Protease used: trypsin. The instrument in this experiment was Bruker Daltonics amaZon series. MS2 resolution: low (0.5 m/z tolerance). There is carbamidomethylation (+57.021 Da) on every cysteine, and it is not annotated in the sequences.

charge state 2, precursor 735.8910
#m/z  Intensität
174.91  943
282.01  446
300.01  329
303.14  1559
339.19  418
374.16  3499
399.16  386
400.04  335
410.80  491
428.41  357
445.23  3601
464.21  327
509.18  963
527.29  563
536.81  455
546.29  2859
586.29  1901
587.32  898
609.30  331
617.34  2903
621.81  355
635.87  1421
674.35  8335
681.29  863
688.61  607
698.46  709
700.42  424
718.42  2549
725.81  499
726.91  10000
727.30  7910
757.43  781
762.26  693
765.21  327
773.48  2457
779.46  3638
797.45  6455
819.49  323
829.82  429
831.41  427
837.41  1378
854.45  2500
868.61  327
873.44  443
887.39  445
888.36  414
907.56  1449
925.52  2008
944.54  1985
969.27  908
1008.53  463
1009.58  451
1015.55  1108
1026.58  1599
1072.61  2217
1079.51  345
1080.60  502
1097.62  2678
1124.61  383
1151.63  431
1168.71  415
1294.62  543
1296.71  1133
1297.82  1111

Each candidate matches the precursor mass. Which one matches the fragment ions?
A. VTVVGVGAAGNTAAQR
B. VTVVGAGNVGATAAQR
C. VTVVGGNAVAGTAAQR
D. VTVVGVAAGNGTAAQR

Answer: B
b and y ions matched to peaks: 17 for A, 26 for B, 22 for C and 18 for D.

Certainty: 99%
Peak identities: 303.14 is y2 +QR | 374.16 is y3 +A | 445.23 is y4 +A | 546.29 is y5 +T | 617.34 is y6 +A | 674.35 is y7 +G | 773.48 is y8 +V | 887.39 is y9 +N | 944.54 is y10 +G | 1015.55 is y11 +A | 1072.61 is y12 +G | 536.81 is y12(2+) | 586.29 is y13(2+) +V | 635.87 is y14(2+) +V | 399.16 is b4 | 527.29 is b6 +GA | 698.46 is b8 +GN | 797.45 is b9 +V | 854.45 is b10 +G | 925.52 is b11 +A | 1026.58 is b12 +T | 1097.62 is b13 +A | 1168.71 is b14 +A | 1296.71 is b15 +Q | 509.18 is b6-H2O | 681.29 is b8-NH3 | 779.46 is b9-H2O | 837.41 is b10-NH3 | 907.56 is b11-H2O | 1008.53 is b12-H2O | 1079.51 is b13-H2O | 1080.60 is b13-NH3 | 1151.63 is b14-NH3 | 726.91 is prec-H2O(2+) | 1297.82 is b15 M+1